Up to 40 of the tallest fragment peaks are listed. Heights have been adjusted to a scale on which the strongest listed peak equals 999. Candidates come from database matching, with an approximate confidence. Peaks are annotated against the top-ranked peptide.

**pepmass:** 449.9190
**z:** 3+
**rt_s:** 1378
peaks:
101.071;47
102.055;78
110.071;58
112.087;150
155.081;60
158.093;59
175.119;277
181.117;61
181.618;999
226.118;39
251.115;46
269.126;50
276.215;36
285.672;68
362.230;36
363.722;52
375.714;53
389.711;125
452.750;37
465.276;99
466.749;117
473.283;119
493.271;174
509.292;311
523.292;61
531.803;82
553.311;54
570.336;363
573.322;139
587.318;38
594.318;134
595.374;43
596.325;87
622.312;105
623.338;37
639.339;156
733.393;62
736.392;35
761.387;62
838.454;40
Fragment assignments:
| m/z | ion |
|---|---|
| 175.119 | y1 |
| 473.283 | y4 |
| 570.336 | y5 |
| 285.672 | y5^2 |
| 363.722 | y6^2 |
| 493.271 | b1 |
| 622.312 | b2 |
| 389.711 | b3^2 |
| 466.749 | b5^2 |
| 523.292 | b6^2 |
| 587.318 | b7^2 |
| 158.093 | y1-17 |
| 553.311 | y5-17 |
| 838.454 | y7-17 |
| 761.387 | b3-17 |
| 465.276 | a1 |
| 594.318 | a2 |
| 155.081 | internal PG |
| 101.071 | imm(Q) |
| 102.055 | imm(E) |
| 112.087 | imm(R-17) |
First choice: (itraq8)-M(cam)ERPGLQR
Reliability: 75%
Competing matches: (itraq8)-ME(cam)RPGLQR (prob. 10%)
Protein: Inositol-3-phosphate synthase 1 (ISYNA1, A0A452FRH9) | Position in protein: 508-515 | Measured neutral mass: 1346.735 Da

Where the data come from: Taxonomy: Capra hircus. Experimental condition: strain: Anhui white goat; material: ovary; itraq mix: prepubertal and pubertal ovaries. Protease: trypsin. Instrument used: Q Exactive HF.